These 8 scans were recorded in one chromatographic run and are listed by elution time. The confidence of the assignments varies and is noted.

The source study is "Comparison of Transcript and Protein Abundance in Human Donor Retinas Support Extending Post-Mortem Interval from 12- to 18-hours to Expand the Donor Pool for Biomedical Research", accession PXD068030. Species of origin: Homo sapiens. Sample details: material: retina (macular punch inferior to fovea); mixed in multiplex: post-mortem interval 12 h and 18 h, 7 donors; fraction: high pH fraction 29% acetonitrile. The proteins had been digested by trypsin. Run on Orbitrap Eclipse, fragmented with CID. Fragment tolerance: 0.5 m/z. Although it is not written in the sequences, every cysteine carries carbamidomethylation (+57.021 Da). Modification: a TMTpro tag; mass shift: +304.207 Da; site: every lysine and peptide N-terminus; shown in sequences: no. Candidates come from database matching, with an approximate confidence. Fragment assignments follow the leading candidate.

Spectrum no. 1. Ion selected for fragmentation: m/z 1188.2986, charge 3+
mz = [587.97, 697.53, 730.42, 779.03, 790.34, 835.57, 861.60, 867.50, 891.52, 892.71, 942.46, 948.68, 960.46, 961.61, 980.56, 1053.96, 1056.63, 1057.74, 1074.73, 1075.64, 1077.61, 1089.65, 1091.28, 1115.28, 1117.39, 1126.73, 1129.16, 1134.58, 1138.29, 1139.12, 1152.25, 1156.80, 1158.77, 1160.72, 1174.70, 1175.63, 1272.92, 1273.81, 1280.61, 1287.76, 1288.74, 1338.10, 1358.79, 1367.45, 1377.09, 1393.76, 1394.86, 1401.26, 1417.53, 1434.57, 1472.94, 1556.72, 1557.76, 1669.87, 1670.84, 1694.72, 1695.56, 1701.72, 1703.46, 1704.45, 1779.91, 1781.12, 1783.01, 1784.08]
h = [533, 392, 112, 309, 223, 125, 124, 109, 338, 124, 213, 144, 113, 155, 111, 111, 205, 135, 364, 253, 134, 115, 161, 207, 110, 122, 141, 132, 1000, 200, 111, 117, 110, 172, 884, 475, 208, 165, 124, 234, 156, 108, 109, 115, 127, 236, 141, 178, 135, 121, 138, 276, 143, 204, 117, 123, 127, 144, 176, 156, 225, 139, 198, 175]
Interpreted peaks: 730.42 [y6]; 867.50 [y7]; 980.56 [y8]; 1077.61 [y9]; 1174.70 [y10]; 587.97 [y10(2+)]; 1287.76 [y11]; 1358.79 [y12]; 1779.91 [y16]; 790.34 [b4]; 891.52 [b5]; 1280.61 [b9]; 1393.76 [b10]; 697.53 [b10(2+)]; 1556.72 [b11]; 779.03 [b11(2+)]; 1669.87 [b12]; 1783.01 [b13]; 1138.29 [b18(2+)]; 1694.72 [b28(2+)]; 960.46 [b6-H2O]; 1134.58 [b8-H2O]; 1129.16 [b18-H2O(2+)]; 1472.94 [y13 or b24-NH3(2+)]; 892.71 [b5 M+1]; 1175.63 [y10 M+1]; 1288.74 [y11 M+1]; 1394.86 [b10 M+1]; 1557.76 [b11 M+1]; 1670.84 [b12 M+1]; 1784.08 [b13 M+1]
Peptide: EINETSSSQLYLLGSYNALPPLHEALLER at M+1 (99%)
Calculated monoisotopic mass: 3560.8687 Da
Intensity explained: 60%
Neutral mass: 3561.874 Da (M+1 peak)

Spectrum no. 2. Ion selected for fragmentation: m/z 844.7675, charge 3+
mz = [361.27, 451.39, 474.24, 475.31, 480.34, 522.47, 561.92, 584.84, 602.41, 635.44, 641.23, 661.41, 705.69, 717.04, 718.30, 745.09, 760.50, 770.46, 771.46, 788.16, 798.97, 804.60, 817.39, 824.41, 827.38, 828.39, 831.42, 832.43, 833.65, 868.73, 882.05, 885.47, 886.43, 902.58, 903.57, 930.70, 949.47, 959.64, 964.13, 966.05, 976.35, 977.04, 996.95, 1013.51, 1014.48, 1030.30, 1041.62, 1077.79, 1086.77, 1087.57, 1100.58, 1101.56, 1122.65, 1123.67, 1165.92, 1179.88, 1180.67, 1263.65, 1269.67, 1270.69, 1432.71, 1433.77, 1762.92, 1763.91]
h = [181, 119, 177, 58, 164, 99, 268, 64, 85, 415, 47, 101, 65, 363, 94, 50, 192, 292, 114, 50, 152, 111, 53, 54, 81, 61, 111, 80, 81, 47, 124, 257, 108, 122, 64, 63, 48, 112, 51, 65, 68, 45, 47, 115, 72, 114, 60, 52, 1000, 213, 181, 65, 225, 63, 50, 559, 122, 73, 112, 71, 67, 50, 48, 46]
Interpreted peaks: 361.27 [y2]; 474.24 [y3]; 602.41 [y4]; 770.46 [y6]; 885.47 [y7]; 1013.51 [y8]; 1100.58 [y9]; 1263.65 [y10]; 661.41 [b4]; 718.30 [b5]; 831.42 [b6]; 902.58 [b7]; 959.64 [b8]; 480.34 [b8(2+)]; 1122.65 [b9]; 561.92 [b9(2+)]; 1269.67 [b10]; 635.44 [b10(2+)]; 1432.71 [b11]; 717.04 [b11(2+)]; 760.50 [b12(2+)]; 824.41 [b13(2+)]; 1762.92 [b14]; 882.05 [b14(2+)]; 930.70 [b15(2+)]; 966.05 [b16(2+)]; 1030.30 [b17(2+)]; 1086.77 [b18(2+)]; 1179.88 [b19(2+)]; 977.04 [y17-H2O(2+)]; 1077.79 [b18-H2O(2+)]; 475.31 [y3 M+1]; 771.46 [y6 M+1]; 886.43 [y7 M+1]; 903.57 [b7 M+1]; 1014.48 [y8 M+1]; 1101.56 [y9 M+1]; 1123.67 [b9 M+1]; 1270.69 [b10 M+1]; 1433.77 [b11 M+1]; 1763.91 [b14 M+1]
Peptide: AADVGLAGYFYSQDPAQIWR (99%)
Calculated monoisotopic mass: 2531.2770 Da
Intensity explained: 78%
Neutral mass: 2531.281 Da
Termini: one end was not made by the enzyme

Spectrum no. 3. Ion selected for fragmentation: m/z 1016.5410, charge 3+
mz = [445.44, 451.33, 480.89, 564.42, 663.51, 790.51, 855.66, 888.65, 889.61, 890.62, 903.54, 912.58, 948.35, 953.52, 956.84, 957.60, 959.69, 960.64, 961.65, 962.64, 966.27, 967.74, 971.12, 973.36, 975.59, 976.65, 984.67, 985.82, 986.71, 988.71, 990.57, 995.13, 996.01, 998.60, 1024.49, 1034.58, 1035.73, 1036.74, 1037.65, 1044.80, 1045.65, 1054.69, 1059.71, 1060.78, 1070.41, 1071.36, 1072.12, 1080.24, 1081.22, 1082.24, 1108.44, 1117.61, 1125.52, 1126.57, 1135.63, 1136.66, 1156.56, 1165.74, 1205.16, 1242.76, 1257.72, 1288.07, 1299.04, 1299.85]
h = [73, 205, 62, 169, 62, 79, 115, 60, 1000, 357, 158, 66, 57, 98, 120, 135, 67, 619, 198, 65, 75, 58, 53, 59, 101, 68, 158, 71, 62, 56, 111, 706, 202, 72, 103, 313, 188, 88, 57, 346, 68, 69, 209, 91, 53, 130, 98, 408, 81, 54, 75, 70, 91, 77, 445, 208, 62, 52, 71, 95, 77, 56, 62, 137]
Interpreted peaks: 451.33 [y1]; 564.42 [y2]; 663.51 [y3]; 889.61 [y5]; 445.44 [y5(2+)]; 960.64 [y6]; 480.89 [y6(2+)]; 1059.71 [y7]; 790.51 [b5]; 903.54 [b6]; 1034.58 [b7]; 1135.63 [b8]; 995.13 [b15(2+)]; 1044.80 [b16(2+)]; 1080.24 [b17(2+)]; 1242.76 [b20(2+)]; 998.60 [y15-H2O(2+)]; 1117.61 [b8-H2O]; 855.66 [b13-H2O(2+)]; 912.58 [b14-H2O(2+)]; 890.62 [y5 M+1]; 961.65 [y6 M+1]; 1035.73 [b7 M+1]; 1060.78 [y7 M+1]; 1136.66 [b8 M+1]
Peptide: AEN[Deamidated]GLLMTPCYTANFVAPEVLK (85%); else other (15%)
Calculated monoisotopic mass: 3046.6005 Da
Intensity explained: 66%
Neutral mass: 3046.601 Da

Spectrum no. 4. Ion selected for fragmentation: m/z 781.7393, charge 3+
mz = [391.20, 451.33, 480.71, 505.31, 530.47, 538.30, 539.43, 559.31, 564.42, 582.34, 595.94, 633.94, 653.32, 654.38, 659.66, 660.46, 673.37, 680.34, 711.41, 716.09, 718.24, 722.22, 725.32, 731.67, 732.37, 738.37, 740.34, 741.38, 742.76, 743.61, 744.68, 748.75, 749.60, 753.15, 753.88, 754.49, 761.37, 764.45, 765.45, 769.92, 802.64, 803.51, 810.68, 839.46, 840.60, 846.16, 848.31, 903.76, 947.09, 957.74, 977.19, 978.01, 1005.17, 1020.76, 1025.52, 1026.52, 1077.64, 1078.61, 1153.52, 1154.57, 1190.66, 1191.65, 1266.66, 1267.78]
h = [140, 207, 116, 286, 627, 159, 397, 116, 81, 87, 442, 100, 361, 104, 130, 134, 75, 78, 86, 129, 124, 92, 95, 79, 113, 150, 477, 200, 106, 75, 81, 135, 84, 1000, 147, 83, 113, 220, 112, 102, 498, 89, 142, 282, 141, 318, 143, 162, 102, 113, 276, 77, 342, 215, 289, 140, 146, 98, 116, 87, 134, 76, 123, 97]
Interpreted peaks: 391.20 [y3]; 538.30 [y4]; 653.32 [y5]; 740.34 [y6]; 839.46 [y7]; 1025.52 [y8]; 1153.52 [y9]; 1266.66 [y10]; 633.94 [y10(2+)]; 505.31 [b2]; 673.37 [b4]; 1077.64 [b8]; 539.43 [b8(2+)]; 1190.66 [b9]; 595.94 [b9(2+)]; 753.15 [b11(2+)]; 802.64 [b12(2+)]; 846.16 [b13(2+)]; 903.76 [b14(2+)]; 977.19 [b15(2+)]; 1020.76 [b16(2+)]; 654.38 [y5 M+1]; 741.38 [y6 M+1]; 840.60 [y7 M+1]; 1026.52 [y8 M+1]; 1078.61 [b8 M+1]; 1154.57 [y9 M+1]; 1191.65 [b9 M+1]; 1267.78 [y10 M+1]
Peptide: TVPAGM[Oxidation]TVIQWVSDFSER (99%)
Calculated monoisotopic mass: 2342.1901 Da
Intensity explained: 60%
Neutral mass: 2342.196 Da
Termini: one end was not made by the enzyme

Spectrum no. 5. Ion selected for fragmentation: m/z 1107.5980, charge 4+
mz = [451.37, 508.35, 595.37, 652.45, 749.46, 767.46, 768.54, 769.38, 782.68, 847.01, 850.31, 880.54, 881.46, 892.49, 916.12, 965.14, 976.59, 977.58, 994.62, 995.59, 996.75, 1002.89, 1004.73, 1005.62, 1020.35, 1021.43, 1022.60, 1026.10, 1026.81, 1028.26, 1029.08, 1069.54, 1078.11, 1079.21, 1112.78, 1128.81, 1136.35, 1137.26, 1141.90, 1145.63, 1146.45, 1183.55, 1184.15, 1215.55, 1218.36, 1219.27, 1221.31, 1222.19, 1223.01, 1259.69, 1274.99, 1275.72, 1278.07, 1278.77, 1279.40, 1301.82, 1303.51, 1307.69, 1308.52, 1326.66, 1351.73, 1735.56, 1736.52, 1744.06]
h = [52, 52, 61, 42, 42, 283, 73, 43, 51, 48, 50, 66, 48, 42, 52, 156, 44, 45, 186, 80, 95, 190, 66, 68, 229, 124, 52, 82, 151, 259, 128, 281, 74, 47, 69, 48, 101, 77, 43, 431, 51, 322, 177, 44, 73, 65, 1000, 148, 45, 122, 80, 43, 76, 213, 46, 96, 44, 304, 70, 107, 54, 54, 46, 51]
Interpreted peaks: 451.37 [y1]; 508.35 [y2]; 595.37 [y3]; 652.45 [y4]; 767.46 [y5]; 880.54 [y6]; 994.62 [y7]; 1351.73 [y10]; 1218.36 [b17(2+)]; 1274.99 [b18(2+)]; 1303.51 [b19(2+)]; 965.14 [b22(3+)]; 1002.89 [b23(3+)]; 1069.54 [b25(3+)]; 1145.63 [b27(3+)]; 1183.55 [b28(3+)]; 1221.31 [b29(3+)]; 1259.69 [b30(3+)]; 1307.69 [b32(3+)]; 1326.66 [b33(3+)]; 749.46 [y5-H2O]; 976.59 [y7-H2O]; 977.58 [y7-NH3]; 996.75 [b23-H2O(3+) or y17(2+)]; 1278.77 [b31(3+) or y31-H2O(3+)]; 881.46 [y6 M+1]; 995.59 [y7 M+1]
Peptide: TIGTKPVAHIDQFTADMLGSAELAEEVNLN[Deamidated]GSGK (90%)
Calculated monoisotopic mass: 4426.3512 Da
Intensity explained: 60%
Neutral mass: 4426.363 Da

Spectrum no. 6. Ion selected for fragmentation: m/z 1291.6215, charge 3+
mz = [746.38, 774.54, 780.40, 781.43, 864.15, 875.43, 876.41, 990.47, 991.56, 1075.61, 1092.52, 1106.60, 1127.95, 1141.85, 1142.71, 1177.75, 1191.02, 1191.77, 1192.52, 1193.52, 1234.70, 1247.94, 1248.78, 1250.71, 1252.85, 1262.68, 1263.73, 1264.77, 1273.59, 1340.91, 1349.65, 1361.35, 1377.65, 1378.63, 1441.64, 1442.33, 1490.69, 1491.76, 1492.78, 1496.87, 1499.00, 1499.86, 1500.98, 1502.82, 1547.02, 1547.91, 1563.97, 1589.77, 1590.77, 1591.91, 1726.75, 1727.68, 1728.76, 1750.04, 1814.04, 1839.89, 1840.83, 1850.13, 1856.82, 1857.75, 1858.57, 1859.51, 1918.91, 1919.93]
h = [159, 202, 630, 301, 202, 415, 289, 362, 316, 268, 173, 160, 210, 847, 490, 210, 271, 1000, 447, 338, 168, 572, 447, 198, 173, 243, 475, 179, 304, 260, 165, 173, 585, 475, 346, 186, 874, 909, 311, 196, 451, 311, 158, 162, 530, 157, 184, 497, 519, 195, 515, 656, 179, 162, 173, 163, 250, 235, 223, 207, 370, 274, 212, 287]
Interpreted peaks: 746.38 [y5]; 875.43 [y6]; 990.47 [y7]; 1192.52 [y9]; 1263.73 [y10]; 1377.65 [y11]; 1490.69 [y12]; 1589.77 [y13]; 1726.75 [y14]; 864.15 [y14(2+)]; 1839.89 [y15]; 780.40 [b4]; 1092.52 [b7]; 1262.68 [b9]; 1349.65 [b10]; 1496.87 [b11]; 1918.91 [b15]; 1141.85 [b18(2+)]; 1191.02 [b19(2+)]; 1247.94 [b20(2+)]; 1441.64 [b24(2+)]; 1499.00 [b25(2+)]; 1252.85 [y21-H2O(2+)]; 1075.61 [b7-NH3]; 1234.70 [a9]; 781.43 [b4 M+1]; 876.41 [y6 M+1]; 1193.52 [y9 M+1]; 1264.77 [y10 M+1]; 1378.63 [y11 M+1]; 1491.76 [y12 M+1]; 1590.77 [y13 M+1]; 1727.68 [y14 M+1]; 1919.93 [b15 M+1]
Peptide: DSCLPSQGLSFSYGDILHVINASDDEWWQAR at M+2 (85%); else DSCLPSQGLSFSYGDILHVIN[Deamidated]ASDDEWWQAR at M+1 (10%)
A deamidated peptide is hard to tell from a heavier isotope of the unmodified one.
Calculated monoisotopic mass: 3869.8280 Da
Intensity explained: 62%
Neutral mass: 3871.843 Da (M+2 peak)

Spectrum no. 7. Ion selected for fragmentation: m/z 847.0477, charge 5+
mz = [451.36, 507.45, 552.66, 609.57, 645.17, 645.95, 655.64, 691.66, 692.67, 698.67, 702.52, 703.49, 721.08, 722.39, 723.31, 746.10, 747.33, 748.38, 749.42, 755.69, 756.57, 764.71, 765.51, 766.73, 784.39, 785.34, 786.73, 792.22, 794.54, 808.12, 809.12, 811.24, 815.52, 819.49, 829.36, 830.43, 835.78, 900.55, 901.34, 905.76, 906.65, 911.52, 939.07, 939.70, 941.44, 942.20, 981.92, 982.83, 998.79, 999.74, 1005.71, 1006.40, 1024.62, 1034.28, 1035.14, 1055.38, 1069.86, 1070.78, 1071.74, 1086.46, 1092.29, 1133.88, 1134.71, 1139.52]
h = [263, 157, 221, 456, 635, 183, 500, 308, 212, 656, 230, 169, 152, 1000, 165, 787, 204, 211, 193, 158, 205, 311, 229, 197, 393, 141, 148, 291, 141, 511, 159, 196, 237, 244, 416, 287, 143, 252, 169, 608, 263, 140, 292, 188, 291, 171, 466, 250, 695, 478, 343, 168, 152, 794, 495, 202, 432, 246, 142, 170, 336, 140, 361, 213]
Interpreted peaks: 691.66 [y13(2+)]; 905.76 [y17(2+)]; 941.44 [y18(2+)]; 1034.28 [y20(2+)]; 1069.86 [y21(2+)]; 939.07 [y24(3+)]; 1139.52 [y29(3+)]; 702.52 [b5]; 815.52 [b6]; 998.79 [y19(2+) or y8]
Peptide: VAAGVLCELAQDKEAADAIDAEGASAPLMELLHSR at M+1 (70%); else QSINFSLQCALLLGAYSSDM[Oxidation]HISTQRHSRGTK (5%); else other (25%)
The evidence is split between these peptides.
Neutral mass: 4230.202 Da (M+1 peak)

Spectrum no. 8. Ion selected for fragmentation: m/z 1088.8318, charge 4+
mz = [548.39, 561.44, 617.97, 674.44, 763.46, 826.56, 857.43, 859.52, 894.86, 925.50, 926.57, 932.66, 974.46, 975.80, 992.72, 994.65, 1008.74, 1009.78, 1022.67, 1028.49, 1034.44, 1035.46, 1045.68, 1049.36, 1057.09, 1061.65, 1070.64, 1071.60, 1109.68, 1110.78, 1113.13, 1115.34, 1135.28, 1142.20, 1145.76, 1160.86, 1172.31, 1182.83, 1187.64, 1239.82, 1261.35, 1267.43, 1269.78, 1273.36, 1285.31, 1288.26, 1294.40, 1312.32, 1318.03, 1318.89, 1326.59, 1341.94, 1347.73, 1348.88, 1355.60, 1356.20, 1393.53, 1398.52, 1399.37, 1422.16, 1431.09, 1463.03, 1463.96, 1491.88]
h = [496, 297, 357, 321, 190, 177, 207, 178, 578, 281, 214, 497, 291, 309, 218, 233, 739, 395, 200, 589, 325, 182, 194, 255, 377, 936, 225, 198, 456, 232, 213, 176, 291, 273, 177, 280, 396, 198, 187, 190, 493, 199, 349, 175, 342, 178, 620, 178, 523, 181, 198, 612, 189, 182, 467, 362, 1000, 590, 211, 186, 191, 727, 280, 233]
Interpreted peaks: 1008.74 [y9]; 1109.68 [y10]; 1269.78 [y11]; 1318.03 [y23(2+)]; 1431.09 [y25(2+)]; 925.50 [b5]; 1022.67 [b6]; 1347.73 [b9]; 1491.88 [b11]; 1172.31 [b18(2+)]; 1285.31 [b20(2+)]; 1341.94 [b21(2+)]; 1398.52 [b22(2+)]; 1463.03 [b23(2+)]; 1273.36 [y22-H2O(2+)]; 926.57 [b5 M+1]; 1009.78 [y9 M+1]; 1110.78 [y10 M+1]; 1348.88 [b9 M+1]
Peptide: YEDVNPVLLSGPEAPWRDPELLEGTCTPVQLVALIR at M+1 (90%)
Calculated monoisotopic mass: 4350.2894 Da
Intensity explained: 33%
Neutral mass: 4351.298 Da (M+1 peak)